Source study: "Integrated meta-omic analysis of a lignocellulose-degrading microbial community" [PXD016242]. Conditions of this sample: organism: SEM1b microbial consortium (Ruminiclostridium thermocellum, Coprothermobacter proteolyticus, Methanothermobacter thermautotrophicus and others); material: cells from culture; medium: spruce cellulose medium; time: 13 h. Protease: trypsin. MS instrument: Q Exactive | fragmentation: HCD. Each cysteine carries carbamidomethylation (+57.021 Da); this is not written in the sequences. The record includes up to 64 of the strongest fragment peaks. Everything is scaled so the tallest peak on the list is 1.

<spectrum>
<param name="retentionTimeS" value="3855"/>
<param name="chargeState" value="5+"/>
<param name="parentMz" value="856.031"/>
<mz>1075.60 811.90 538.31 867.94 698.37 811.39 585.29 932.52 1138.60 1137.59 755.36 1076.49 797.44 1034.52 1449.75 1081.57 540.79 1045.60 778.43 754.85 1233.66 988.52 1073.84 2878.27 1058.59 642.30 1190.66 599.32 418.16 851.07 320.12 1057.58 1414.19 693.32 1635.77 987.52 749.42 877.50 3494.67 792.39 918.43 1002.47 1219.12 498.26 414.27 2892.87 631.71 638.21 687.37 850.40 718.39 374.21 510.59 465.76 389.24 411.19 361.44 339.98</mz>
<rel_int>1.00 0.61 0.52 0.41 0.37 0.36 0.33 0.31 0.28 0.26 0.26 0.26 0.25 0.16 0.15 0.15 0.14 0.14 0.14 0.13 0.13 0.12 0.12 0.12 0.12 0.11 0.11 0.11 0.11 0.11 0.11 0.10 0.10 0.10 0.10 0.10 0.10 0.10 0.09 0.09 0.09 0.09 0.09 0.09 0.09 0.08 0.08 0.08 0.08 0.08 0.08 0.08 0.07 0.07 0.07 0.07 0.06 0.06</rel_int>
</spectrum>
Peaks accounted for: y3 +LEK at 389.24; y6 +FEI at 778.43; y7 +V at 877.50; y9 +PT at 1075.60; y9²⁺ at 538.31; b8 at 918.43; b11²⁺ +HLD at 642.30; b14²⁺ +PGA at 754.85; b15²⁺ +L at 811.39; b16²⁺ +L at 867.94; y9-H2O at 1057.58; internal PTVFEI at 687.37; b15²⁺+i at 811.90; y9-H2O+i at 1058.59
Sequences that fit: {"VGIDKM(ox)EEHLDPGALLGTADSM(ox)NFGASADILPTVFEILEK": "60%"}
Neutral mass: 4275.119 Da